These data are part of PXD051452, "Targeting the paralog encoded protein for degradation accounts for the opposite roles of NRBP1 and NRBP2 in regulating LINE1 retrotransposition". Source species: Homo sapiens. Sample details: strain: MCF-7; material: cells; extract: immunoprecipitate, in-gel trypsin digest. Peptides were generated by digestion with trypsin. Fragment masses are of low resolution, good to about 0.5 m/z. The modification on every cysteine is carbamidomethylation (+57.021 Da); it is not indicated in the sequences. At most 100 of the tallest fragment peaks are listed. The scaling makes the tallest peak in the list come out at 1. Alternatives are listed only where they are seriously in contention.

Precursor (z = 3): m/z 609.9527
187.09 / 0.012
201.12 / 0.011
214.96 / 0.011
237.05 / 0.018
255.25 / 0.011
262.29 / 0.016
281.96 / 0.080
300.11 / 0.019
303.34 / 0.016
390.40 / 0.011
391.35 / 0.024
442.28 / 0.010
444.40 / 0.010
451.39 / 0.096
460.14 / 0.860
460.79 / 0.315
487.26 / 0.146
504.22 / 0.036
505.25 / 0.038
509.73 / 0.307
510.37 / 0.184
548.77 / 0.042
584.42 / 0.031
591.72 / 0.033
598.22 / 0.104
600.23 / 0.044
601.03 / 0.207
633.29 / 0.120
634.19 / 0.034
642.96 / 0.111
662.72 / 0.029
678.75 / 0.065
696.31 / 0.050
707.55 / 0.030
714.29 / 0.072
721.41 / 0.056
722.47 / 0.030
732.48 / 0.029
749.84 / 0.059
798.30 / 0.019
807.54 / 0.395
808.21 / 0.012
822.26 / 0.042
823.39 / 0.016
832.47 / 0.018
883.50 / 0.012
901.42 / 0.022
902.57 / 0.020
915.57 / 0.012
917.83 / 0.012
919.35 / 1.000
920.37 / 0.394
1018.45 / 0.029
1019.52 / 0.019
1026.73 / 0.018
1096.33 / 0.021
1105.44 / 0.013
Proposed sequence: DVDE(me)AYM(ox)NKVELESR (strong)
Molecular formula: C76H122N20O30S
Calculated mass: 1826.8356 Da
Explained intensity: 22%
Bonds covered: 7 of 14
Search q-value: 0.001
From protein: Keratin, type II cytoskeletal 8 (KRT8, P05787)
Position in protein: 199-213
Species: Homo sapiens
Measured neutral mass: 1826.836 Da
Residues the ladder does not order: D1-V2, E4-A5, Y6-K9, E13-R15
Fragment annotation: 807.54 y13^2, 487.26 y4-NH3, 633.29 y5, 642.96 y10^2, 598.22 b10^2, 714.29 y6-H2O, 749.84 y12^2, 548.77 b9^2, 504.22 y4, 634.19 y5+i, 732.48 y6, 662.72 b11^2, 391.35 y3, 1096.33 b9